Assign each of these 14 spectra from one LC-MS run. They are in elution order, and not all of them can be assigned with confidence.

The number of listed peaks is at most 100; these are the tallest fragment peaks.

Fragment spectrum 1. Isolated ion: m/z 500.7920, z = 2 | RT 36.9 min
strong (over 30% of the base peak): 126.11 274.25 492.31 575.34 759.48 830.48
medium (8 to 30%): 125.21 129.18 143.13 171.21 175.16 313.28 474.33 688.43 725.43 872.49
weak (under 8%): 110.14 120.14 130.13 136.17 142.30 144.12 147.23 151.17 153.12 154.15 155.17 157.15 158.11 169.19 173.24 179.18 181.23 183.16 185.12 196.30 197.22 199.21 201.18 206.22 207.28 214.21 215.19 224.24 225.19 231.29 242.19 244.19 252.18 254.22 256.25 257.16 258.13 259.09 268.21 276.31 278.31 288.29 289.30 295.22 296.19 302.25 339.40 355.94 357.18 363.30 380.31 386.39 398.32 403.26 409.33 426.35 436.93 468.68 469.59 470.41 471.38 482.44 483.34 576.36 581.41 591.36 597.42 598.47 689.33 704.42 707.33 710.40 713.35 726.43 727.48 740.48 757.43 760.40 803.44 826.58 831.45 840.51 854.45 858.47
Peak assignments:
175.16 y1 +R
274.25 y2 +V
403.26 y3 +E
474.33 y4 +A
575.34 y5 +T
688.43 y6 +I
759.48 y7 +A
830.48 y8 +A
171.21 b1 +[+42.0106]-K
242.19 b2 +A
313.28 b3 +A
426.35 b4 +I
727.48 b7 +TAE
826.58 b8 +V
157.15 y1-H2O
158.11 y1-NH3
256.25 y2-H2O
257.16 y2-NH3
224.24 b2-H2O
225.19 b2-NH3
295.22 b3-H2O
409.33 b4-NH3
581.41 b6-NH3
710.40 b7-NH3
143.13 a1
214.21 a2
576.36 y5 M+1
689.33 y6 M+1
760.40 y7 M+1
831.45 y8 M+1
Matches:
- [+42.0106]-KAAITAEVR, 90%
Bonds covered: 8 of 8 | Precursor neutral mass: 999.569 Da | Order not fixed by the main ion series: none

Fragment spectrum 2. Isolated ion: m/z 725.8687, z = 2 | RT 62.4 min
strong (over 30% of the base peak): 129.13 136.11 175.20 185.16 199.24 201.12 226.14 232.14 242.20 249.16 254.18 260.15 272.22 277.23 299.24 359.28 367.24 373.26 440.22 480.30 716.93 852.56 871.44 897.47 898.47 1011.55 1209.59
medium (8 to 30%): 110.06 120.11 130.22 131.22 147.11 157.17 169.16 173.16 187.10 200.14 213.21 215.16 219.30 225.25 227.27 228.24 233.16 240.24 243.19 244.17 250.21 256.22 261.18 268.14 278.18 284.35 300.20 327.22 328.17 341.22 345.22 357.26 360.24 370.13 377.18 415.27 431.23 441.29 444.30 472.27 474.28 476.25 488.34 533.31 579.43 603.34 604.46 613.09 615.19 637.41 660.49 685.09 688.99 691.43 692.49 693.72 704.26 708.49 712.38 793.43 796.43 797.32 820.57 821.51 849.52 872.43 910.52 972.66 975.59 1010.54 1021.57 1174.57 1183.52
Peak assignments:
147.11 y1 +K
476.25 y4 +LSE
533.31 y5 +G
604.46 y6 +A
691.43 y7 +S
242.20 b2 +LQ
299.24 b3 +G
1174.57 b12
129.13 y1-H2O
345.22 y3-H2O
225.25 b2-NH3
Matches:
- LQGMDLTSAGLSEK with an M+1 precursor, 85%
- IYYITADSYAAAK with an M+1 precursor, 10%
The evidence is split between these peptides.
Bonds covered: 8 of 13 | Precursor neutral mass: 1449.723 Da (M+1 peak) | Order not fixed by the main ion series: L1-Q2, M4-T7, L11-S12

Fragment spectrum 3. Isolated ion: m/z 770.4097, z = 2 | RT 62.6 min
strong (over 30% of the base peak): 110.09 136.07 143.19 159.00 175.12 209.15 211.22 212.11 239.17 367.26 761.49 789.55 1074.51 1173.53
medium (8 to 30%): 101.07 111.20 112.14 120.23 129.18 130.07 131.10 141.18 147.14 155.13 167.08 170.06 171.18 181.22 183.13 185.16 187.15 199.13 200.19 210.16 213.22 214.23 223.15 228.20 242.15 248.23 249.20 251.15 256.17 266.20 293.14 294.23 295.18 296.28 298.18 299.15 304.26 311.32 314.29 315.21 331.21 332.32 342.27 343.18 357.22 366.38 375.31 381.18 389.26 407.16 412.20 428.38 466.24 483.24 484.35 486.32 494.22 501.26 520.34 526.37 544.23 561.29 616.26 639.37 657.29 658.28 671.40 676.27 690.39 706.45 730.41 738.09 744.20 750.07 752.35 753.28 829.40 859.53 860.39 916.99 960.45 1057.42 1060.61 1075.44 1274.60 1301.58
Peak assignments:
175.12 y1 +R
304.26 y2 +E
375.31 y3 +A
616.26 y5 +LQ
730.41 y6 +N
859.53 y7 +E
960.45 y8 +T
1074.51 y9 +N
1173.53 y10 +V
1301.58 y11 +Q
239.17 b2 +[+26.0157]-VL
367.26 b3 +Q
466.24 b4 +V
211.22 a2
761.49 p-H2O 2+
1075.44 y9 M+1
Matches:
- [+26.0157]-VLQVNTENLQAER, 85%
Bonds covered: 10 of 12 | Precursor neutral mass: 1538.805 Da | Order not fixed by the main ion series: V1-L2, L9-Q10

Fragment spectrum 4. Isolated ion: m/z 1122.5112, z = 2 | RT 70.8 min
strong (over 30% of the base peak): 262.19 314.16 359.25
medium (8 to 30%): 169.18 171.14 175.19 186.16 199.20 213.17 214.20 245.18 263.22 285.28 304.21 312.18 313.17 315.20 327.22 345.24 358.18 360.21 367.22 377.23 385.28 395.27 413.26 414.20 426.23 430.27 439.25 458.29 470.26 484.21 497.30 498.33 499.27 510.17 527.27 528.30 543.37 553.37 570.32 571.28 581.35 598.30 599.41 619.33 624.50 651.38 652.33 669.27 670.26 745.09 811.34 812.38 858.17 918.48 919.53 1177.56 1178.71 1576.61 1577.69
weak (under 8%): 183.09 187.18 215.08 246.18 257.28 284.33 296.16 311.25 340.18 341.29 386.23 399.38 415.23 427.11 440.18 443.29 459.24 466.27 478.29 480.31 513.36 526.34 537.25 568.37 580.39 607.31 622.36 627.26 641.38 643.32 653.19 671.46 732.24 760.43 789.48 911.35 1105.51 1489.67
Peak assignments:
175.19 y1 +R
262.19 y2 +S
377.23 y3 +N[+0.9840]
478.29 y4 +T
607.31 y5 +E
811.34 y7 +GF
199.20 b2 +TP
314.16 b3 +D
413.26 b4 +V
527.27 b5 +N
598.30 b6 +A
669.27 b7 +A
245.18 y2-NH3
359.25 y3-H2O
296.16 b3-H2O
395.27 b4-H2O
510.17 b5-NH3
580.39 b6-H2O
581.35 b6-NH3
651.38 b7-H2O
171.14 a2
385.28 a4
570.32 a6
641.38 a7
414.20 b4 M+1
Matches:
- TPDVNAAPGYSNFVGFETN[+0.9840]SR, 98%
Bonds covered: 12 of 20 | Precursor neutral mass: 2243.008 Da | Order not fixed by the main ion series: T1-P2, P8-V14, G15-F16

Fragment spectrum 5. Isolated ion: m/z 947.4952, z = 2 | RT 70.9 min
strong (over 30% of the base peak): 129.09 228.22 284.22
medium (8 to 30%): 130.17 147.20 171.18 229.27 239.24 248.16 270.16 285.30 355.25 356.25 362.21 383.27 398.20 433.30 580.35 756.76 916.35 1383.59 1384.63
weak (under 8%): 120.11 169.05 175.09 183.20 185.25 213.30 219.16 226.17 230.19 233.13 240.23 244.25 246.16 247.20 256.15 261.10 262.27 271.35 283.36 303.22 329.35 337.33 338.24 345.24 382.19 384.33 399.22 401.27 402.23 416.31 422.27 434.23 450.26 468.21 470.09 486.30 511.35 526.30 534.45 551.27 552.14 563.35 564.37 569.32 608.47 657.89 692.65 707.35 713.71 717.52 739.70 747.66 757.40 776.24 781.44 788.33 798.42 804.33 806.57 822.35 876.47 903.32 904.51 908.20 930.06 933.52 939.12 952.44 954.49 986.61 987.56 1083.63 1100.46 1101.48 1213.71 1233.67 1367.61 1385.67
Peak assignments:
147.20 y1 +K
248.16 y2 +T
362.21 y3 +N
433.30 y4 +A
580.35 y5 +F
798.42 y6 +W[+31.9898]
1100.46 y9 +NST
1383.59 y11 +PW
756.76 y12 2+ +K
171.18 b2 +LG
284.22 b3 +I
383.27 b4 +V
511.35 b5 +K
608.47 b6 +P
129.09 y1-H2O
345.24 y3-NH3
416.31 y4-NH3
563.35 y5-NH3
781.44 y6-NH3
256.15 a3
355.25 a4
120.11 imm. F
384.33 b4 M+1
Matches:
- LGIVKPWNSTW[+31.9898]FANTK, 90%
Bonds covered: 12 of 15 | Precursor neutral mass: 1892.976 Da | Order not fixed by the main ion series: L1-G2, N8-T10

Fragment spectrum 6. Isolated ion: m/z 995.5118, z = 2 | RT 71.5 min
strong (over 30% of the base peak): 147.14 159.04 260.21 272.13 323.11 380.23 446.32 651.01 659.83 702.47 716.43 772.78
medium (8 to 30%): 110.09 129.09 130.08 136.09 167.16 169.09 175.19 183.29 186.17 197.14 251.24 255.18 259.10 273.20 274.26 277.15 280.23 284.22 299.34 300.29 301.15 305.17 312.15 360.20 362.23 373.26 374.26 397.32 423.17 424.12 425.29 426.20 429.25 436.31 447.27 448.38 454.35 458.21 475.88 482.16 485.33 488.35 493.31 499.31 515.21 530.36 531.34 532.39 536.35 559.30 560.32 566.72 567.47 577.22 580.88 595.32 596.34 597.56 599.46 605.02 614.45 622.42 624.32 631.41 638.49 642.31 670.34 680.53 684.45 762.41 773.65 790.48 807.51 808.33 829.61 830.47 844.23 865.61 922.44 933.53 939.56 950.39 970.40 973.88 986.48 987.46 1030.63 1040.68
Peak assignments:
147.14 y1 +K
260.21 y2 +I
446.32 y3 +W
559.30 y4 +I
830.47 y7 +TGL
1040.68 y9 +PI
186.17 b2 +NA
323.11 b3 +H
436.31 b4 +I
596.34 b5 +C[+57.0215]
790.48 b6 +H[+57.0215]
950.39 b7 +C[+57.0215]
659.83 b11 2+
716.43 b12 2+ +L
129.09 y1-H2O
429.25 y3-NH3
169.09 b2-NH3
305.17 b3-H2O
762.41 a6
922.44 a7
986.48 p-H2O 2+
110.09 imm. H
159.04 imm. W
447.27 y3 M+1
560.32 y4 M+1
Matches:
- NAHIC[+57.0215]H[+57.0215]C[+57.0215]PITGLIWIK, 65%
- NAH[+57.0215]IC[+57.0215]HC[+57.0215]PITGLIWIK, 10%
Positional isomers that this scan does not fully resolve.
Precursor neutral mass: 1989.009 Da

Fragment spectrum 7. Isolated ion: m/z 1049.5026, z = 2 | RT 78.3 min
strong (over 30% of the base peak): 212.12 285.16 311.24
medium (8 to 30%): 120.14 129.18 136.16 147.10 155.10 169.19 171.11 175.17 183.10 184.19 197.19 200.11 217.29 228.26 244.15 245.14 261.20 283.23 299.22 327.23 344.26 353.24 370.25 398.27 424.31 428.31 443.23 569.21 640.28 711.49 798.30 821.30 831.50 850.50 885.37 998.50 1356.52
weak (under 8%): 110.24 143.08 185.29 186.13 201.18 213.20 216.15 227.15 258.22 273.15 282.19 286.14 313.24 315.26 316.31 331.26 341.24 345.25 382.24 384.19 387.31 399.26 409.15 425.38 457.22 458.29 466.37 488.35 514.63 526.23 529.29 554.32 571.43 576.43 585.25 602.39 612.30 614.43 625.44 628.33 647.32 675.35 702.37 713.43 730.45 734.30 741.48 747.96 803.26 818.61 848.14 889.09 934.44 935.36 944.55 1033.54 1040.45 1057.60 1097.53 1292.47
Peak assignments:
147.10 y1 +K
409.15 y3 +M[+15.9949]D
569.21 y4 +C[+57.0215]
640.28 y5 +A
798.30 y7 +SA
885.37 y8 +S
998.50 y9 +L
1097.53 y10 +V
1356.52 y13 +GSD
850.50 y16 2+ +PFV
171.11 b2 +VA
285.16 b3 +N
398.27 b4 +L
741.48 b7 +PFV
129.18 y1-H2O
244.15 y2-H2O
245.14 y2-NH3
625.44 b6-NH3
143.08 a2
370.25 a4
614.43 a6
713.43 a7
120.14 imm. F
399.26 b4 M+1
Matches:
- VANLPFVGSDVLSSAAC[+57.0215]M[+15.9949]DK with an M+1 precursor, 99%
Bonds covered: 12 of 19 | Precursor neutral mass: 2096.991 Da (M+1 peak) | Order not fixed by the main ion series: V1-A2, P5-V7, G8-D10, S14-A15, M18-D19

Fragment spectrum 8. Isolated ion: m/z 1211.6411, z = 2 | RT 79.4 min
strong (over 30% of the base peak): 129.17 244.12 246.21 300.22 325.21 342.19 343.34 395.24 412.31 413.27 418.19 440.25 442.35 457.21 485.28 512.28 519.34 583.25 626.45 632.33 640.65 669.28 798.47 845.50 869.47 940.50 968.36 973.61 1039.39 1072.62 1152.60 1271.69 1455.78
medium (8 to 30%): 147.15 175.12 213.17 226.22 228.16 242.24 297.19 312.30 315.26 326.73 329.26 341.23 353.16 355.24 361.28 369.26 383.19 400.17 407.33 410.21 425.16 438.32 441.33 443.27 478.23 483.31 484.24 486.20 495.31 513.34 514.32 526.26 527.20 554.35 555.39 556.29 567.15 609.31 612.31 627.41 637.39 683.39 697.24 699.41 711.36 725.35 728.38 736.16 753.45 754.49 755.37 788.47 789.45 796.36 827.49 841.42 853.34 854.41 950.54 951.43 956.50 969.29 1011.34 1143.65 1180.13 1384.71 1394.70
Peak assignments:
175.12 y1 +R
841.42 y6
956.50 y7 +D
228.16 b2 +NL
485.28 b4 +TR
798.47 b7 +NQA
1039.39 b9 +LK
1152.60 b10 +I
1394.70 b12 +LE
699.41 a6
329.26 y3 or b3
Matches:
- NLTRNQALKILEADYWYGPR with an M+1 precursor, 70%
Precursor neutral mass: 2421.268 Da (M+1 peak)

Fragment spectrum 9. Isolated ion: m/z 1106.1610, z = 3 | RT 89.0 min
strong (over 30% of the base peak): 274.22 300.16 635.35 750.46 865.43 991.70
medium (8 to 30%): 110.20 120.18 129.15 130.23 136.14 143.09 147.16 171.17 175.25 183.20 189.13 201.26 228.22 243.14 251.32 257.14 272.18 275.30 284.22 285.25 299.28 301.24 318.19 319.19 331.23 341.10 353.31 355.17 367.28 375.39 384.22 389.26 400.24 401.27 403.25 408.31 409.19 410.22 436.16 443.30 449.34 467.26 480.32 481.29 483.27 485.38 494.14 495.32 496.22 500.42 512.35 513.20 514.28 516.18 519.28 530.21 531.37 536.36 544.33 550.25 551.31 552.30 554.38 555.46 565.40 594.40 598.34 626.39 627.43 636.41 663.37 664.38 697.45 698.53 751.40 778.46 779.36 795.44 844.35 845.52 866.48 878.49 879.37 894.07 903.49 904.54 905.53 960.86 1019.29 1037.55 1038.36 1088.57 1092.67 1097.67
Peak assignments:
175.25 y1 +R
274.22 y2 +V
536.36 y4 +FD
635.35 y5 +V
750.46 y6 +D
865.43 y7 +N[+0.9840]
1037.55 y9 +TA
894.07 y15 2+
189.13 b2 +ST
318.19 b3 +E
1088.57 b11
171.17 b2-H2O
300.16 b3-H2O
389.26 y3 or b4
519.28 y4-NH3 or y9 2+
120.18 imm. F
136.14 imm. Y
636.41 y5 M+1
751.40 y6 M+1
866.48 y7 M+1
1038.36 y9 M+1
Matches:
- STEAGGSYTFSSQNIYDEVKDTAN[+0.9840]DVFDVR, 85%
Bonds covered: 11 of 29 | Precursor neutral mass: 3315.461 Da | Order not fixed by the main ion series: S1-T2, A4-S11, S12-I15, Y16-D21, T22-A23, F27-D28

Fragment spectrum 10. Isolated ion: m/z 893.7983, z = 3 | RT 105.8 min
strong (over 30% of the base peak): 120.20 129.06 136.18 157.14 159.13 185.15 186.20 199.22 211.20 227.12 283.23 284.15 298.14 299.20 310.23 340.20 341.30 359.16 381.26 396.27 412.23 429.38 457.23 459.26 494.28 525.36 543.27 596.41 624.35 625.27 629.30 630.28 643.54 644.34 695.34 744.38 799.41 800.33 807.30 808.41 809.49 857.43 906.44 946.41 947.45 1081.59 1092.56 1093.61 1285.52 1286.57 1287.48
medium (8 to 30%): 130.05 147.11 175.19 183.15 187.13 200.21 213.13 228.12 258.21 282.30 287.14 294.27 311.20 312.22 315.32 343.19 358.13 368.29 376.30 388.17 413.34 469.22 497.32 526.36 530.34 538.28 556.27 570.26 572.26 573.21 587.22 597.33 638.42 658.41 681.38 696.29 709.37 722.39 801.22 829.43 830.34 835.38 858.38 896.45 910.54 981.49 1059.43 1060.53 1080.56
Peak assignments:
147.11 y1 +K
294.27 y2 +F
457.23 y3 +Y
572.26 y4 +D
629.30 y5 +G
799.41 y7 +GL
946.41 y8 +F
1059.43 y9 +L
530.34 y9 2+
1285.52 y11 +PE
412.23 b3 +KWP
525.36 b4 +L
624.35 b5 +V
695.34 b6 +A
808.41 b7 +I
1081.59 b10 +TN[+0.9840]G
129.06 y1-H2O
287.14 a2
497.32 a4
315.32 y5 2+ or b2
120.20 imm. F
136.18 imm. Y
159.13 imm. W
526.36 b4 M+1
Matches:
- KWPLVAITN[+0.9840]GNAQPELFGLGDYFK, 70%
- KWPLVAITNGN[+0.9840]AQPELFGLGDYFK, 10%
- KWPLVAITNGNAQ[+0.9840]PELFGLGDYFK, 5%
Precursor neutral mass: 2678.373 Da

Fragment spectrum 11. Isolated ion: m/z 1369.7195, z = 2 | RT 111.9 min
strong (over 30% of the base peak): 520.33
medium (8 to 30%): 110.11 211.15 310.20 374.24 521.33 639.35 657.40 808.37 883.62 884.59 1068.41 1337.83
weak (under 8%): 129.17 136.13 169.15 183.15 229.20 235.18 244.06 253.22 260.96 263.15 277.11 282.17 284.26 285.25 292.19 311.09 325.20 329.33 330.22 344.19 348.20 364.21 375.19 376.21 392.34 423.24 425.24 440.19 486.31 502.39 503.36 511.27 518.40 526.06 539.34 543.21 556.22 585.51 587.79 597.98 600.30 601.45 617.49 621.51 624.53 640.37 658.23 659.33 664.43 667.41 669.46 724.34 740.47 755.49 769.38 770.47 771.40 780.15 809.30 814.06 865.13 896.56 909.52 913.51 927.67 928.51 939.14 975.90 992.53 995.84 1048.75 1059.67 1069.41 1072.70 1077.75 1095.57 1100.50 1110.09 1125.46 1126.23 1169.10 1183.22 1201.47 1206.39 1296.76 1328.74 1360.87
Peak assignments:
310.20 y2 +YK
423.24 y3 +I
520.33 y4 +P
657.40 y5 +H
770.47 y6 +L
883.62 y7 +L
277.11 b2 +EF
539.34 b4 +FD
808.37 b6 +LR
1068.41 b8 +PY
1125.46 b9 +G
129.17 y1-H2O
292.19 y2-H2O
502.39 y4-H2O
639.35 y5-H2O
511.27 a4
110.11 imm. H
136.13 imm. Y
521.33 y4 M+1
658.23 y5 M+1
809.30 b6 M+1
884.59 y7 M+1
1069.41 b8 M+1
Matches:
- EFFDLRPYGLIQ[+0.9840]M[+15.9949]LDLLHPIYK, 80%
Precursor neutral mass: 2737.424 Da

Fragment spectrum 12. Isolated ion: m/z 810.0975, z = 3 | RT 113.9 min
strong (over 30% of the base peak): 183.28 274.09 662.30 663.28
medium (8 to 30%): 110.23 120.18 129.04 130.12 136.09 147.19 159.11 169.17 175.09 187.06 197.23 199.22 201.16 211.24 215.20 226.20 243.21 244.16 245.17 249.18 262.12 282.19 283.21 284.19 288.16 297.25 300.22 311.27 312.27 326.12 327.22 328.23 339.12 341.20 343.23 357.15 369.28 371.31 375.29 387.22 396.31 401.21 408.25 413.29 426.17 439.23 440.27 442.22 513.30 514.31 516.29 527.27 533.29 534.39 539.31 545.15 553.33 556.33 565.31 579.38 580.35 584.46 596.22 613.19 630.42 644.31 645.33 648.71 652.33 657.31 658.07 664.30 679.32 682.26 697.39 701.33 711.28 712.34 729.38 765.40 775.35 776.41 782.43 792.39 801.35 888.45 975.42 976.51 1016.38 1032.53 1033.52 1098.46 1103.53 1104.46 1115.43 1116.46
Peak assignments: none
Matches: unknown
Precursor neutral mass: 2427.271 Da

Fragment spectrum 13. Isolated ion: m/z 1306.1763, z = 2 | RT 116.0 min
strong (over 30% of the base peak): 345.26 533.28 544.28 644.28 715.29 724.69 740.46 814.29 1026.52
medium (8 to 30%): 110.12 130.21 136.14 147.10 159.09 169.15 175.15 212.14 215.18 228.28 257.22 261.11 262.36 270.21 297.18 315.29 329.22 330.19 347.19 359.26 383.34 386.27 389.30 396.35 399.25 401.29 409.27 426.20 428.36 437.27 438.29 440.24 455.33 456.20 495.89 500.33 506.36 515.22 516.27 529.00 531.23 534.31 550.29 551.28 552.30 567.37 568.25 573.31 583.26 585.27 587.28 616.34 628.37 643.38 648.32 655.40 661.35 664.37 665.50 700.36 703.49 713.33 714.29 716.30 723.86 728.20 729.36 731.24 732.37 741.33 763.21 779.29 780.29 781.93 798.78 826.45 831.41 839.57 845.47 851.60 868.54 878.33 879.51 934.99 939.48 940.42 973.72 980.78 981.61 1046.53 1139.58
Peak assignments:
147.10 y1 +K
345.26 y3 +PT
544.28 y5 +AQ
643.38 y6 +V
740.46 y7 +P
868.54 y8 +Q
939.48 y9 +A
1026.52 y10 +S
1139.58 y11 +L
347.19 b2 +QW[+31.9898]
533.28 b3 +W
661.35 b4 +Q
732.37 b5 +A
831.41 b6 +V
1046.53 b9 +SGA
455.33 y4-H2O
329.22 b2-H2O
330.19 b2-NH3
515.22 b3-H2O
516.27 b3-NH3
644.28 b4-NH3
715.29 b5-NH3
814.29 b6-NH3
159.09 imm. W
534.31 b3 M+1
716.30 b5-NH3 M+1
741.33 y7 M+1
Matches:
- QW[+31.9898]WQAVSGALAELLSAQPVAQPTK, 75%
- QWW[+31.9898]QAVSGALAELLSAQPVAQPTK, 10%
Positional isomers that this scan does not fully resolve.
Precursor neutral mass: 2610.338 Da

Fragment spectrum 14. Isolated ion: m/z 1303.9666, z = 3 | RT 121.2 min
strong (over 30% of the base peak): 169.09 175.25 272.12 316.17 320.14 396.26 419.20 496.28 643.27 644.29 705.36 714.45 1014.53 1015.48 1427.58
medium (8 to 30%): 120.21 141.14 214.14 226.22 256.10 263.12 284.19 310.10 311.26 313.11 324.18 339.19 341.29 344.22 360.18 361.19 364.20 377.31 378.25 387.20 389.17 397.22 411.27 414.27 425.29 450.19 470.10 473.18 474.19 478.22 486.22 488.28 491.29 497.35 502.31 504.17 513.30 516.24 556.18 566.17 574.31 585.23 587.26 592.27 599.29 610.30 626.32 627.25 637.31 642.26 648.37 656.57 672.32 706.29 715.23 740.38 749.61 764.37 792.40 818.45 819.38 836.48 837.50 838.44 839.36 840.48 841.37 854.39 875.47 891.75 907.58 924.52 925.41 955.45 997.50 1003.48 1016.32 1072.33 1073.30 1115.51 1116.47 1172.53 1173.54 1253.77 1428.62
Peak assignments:
175.25 y1 +R
377.31 y3 +SD
478.22 y4 +T
648.37 y6 +GL
705.36 y7 +G
818.45 y8 +I
1014.53 y10 +PV
1115.51 y11 +T
1172.53 y12 +G
637.31 y13 2+ +T
1427.58 y15 +PG
714.45 y15 2+
907.58 y19 2+
341.29 b3 +QIV
513.30 b5 +GD
840.48 b8 +MPV
1003.48 b9 +Y
272.12 y2-H2O
360.18 y3-NH3
574.31 y5-NH3
997.50 y10-NH3
324.18 b3-NH3
496.28 b5-NH3
626.32 b6-H2O
214.14 a2
120.21 imm. F
497.35 b5-NH3 M+1
706.29 y7 M+1
841.37 b8 M+1
1015.48 y10 M+1
1173.54 y12 M+1
1428.62 y15 M+1
Matches:
- QIVGDMPVYLTFDIDC[+57.0215]LDPAFAPGTGTPVIGGLTSDR with an M+1 precursor, 25%
Precursor neutral mass: 3908.878 Da (M+1 peak)

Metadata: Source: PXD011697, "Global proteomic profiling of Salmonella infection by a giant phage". The sample was taken from Salmonella phage SPN3US. The digesting enzyme was trypsin. These spectra were measured on Orbitrap Fusion Lumos. Expect fragment mass errors of up to 0.5 m/z.